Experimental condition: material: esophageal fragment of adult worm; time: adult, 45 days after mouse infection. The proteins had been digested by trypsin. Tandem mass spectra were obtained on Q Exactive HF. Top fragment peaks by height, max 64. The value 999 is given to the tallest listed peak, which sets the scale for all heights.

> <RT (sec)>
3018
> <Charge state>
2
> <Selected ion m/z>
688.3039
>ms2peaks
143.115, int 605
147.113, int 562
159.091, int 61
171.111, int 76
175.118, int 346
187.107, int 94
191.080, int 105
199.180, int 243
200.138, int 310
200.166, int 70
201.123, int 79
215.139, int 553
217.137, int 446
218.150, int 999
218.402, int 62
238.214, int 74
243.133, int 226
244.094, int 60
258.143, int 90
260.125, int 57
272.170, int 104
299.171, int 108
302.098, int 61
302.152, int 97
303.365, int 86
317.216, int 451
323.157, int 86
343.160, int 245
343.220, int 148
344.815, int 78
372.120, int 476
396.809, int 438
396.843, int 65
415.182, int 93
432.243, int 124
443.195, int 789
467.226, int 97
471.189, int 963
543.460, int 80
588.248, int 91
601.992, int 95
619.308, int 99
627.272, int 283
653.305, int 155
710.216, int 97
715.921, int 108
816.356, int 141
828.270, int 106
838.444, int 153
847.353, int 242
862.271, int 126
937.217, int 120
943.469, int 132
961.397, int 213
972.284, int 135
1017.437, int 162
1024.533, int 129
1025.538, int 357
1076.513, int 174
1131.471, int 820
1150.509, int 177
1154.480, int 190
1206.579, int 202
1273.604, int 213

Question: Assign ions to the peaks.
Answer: [(175.12, "y1"), (467.23, "y3"), (653.31, "y4"), (816.36, "y5"), (1017.44, "y7"), (1131.47, "y8"), (217.14, "a2"), (159.09, "immonium W")]

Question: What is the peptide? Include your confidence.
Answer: {"MLNSNYWYER": 0.98}

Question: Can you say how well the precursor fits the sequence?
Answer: Theoretical m/z = 688.3086, thus error = -6.8 ppm.

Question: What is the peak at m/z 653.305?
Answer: The identity of the m/z 653.305 peak is y4: the last 4 residues (WYER), charge 1+.

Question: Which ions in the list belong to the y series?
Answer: y1, y3, y4, y5, y7 and y8.